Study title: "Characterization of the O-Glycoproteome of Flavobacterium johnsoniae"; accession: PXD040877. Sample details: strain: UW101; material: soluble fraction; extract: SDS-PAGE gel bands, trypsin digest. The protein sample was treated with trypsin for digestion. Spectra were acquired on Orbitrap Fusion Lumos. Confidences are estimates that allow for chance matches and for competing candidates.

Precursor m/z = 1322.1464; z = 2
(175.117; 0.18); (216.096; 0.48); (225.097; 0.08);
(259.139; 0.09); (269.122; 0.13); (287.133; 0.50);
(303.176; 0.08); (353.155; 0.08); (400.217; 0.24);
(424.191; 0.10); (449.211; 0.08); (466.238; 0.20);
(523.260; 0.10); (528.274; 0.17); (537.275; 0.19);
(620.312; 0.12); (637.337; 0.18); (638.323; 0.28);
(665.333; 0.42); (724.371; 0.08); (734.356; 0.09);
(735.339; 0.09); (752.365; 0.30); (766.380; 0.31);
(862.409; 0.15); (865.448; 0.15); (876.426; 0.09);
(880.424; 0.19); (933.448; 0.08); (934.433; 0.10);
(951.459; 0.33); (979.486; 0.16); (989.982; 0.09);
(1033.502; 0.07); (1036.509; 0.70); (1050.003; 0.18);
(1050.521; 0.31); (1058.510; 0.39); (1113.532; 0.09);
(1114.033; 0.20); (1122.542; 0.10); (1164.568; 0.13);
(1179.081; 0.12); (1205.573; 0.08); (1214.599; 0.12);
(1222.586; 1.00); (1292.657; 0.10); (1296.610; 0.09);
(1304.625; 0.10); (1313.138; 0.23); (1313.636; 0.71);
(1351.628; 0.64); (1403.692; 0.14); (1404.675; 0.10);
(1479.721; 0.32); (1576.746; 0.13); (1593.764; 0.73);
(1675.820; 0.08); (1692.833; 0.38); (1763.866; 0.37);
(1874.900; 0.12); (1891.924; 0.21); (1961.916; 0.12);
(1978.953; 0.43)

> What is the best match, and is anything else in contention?
NTALQHSQAVNKEWGNVQTAYQR, 99%

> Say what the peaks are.
1222.586: y10+
1593.764: y13+
1313.636: prec-NH3++
1036.509: y9+
1351.628: y11+
287.133: b3+
216.096: b2+
1978.953: y17+
665.333: b6+
1058.510: y18++
1692.833: y14+
1763.866: y15+
951.459: b9+
1479.721: y12+
766.380: y6+
1050.521: b10+
752.365: b7+
638.323: y5+
400.217: b4+
1313.138: prec-H2O++
1891.924: y16+
466.238: y3+
1114.033: y19-NH3++
880.424: b8+
537.275: y4+
175.117: y1+
637.337: a6+
1050.003: y18-NH3++
528.274: b5+
979.486: y8+
865.448: y7+
862.409: b8-H2O+
1403.692: b13-H2O+
269.122: b3-H2O+
1576.746: y13-NH3+
1164.568: b11+
1214.599: y21++
1874.900: y16-NH3+
1179.081: y20++
1961.916: y17-NH3+
620.312: y5-H2O+
934.433: b9-NH3+
1122.542: y19++
1292.657: b12+
424.191: int(HSQA)
1404.675: b13-NH3+
259.139: a3+
735.339: b7-NH3+
989.982: y17++
1113.532: y19-H2O++
734.356: b7-H2O+
303.176: y2+
724.371: a7+
353.155: int(QHS)
225.097: int(HS)
1205.573: y10-NH3+
449.211: y3-NH3+
933.448: b9-H2O+
1675.820: y14-NH3+
1033.502: b10-NH3+

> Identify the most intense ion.
The signal at m/z 1222.586 corresponds to y10+, namely the last 10 residues (WGNVQTAYQR), charge 1+.